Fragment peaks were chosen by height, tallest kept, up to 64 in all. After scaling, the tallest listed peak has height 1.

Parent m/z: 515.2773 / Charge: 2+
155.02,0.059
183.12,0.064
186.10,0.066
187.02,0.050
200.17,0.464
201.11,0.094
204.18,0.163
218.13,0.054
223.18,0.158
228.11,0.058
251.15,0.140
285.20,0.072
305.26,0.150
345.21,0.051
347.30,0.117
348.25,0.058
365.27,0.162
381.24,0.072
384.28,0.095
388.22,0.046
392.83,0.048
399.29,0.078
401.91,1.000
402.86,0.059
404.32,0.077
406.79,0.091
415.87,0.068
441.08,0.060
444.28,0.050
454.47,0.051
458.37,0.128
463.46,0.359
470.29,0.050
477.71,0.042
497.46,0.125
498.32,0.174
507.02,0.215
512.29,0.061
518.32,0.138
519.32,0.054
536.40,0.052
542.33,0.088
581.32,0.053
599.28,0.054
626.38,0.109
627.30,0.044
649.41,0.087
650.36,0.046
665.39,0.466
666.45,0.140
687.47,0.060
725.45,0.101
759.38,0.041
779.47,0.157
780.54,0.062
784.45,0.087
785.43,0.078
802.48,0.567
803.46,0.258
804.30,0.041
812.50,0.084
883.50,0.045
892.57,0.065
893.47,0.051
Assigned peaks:
y2+ +GK: 204.18
y3+ +T: 305.26
y4+ +V: 404.32
y5+ +N: 518.32
y6+ +F: 665.39
y7+ +H: 802.48
y7++: 401.91
y8++ +I: 458.37
b2+ +NI: 228.11
b3+ +H: 365.27
b4+ +F: 512.29
b5+ +N: 626.38
b6+ +V: 725.45
b8+ +TG: 883.50
y2-H2O+: 186.10
y7-H2O+: 784.45
b3-H2O+: 347.30
a2+: 200.17
y5+ iso1: 519.32
b5+ iso1: 627.30
y6+ iso1: 666.45
y7+ iso1: 803.46
What it could be:
- NIHFNVTGK (secure)
Modified residues: none; Molecular formula: C46H72N14O13; Calculated monoisotopic mass: 1028.5403 Da; Error: -0.3 ppm; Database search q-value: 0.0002; Neutral mass: 1028.540 Da

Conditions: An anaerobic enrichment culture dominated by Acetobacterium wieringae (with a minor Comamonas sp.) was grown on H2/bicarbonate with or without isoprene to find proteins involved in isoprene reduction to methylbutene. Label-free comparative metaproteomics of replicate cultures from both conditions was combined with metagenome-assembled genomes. The sample: organism: enrichment culture (Acetobacterium wieringae and Comamonas sp.); material: cells; medium: H2/bicarbonate minimal medium; treatment: isoprene; time: 10 days. Protein digestion was performed with trypsin. Instrument: Orbitrap Fusion Lumos (fragmentation by HCD). Low-resolution MS/MS; allow 0.5 m/z on fragment masses.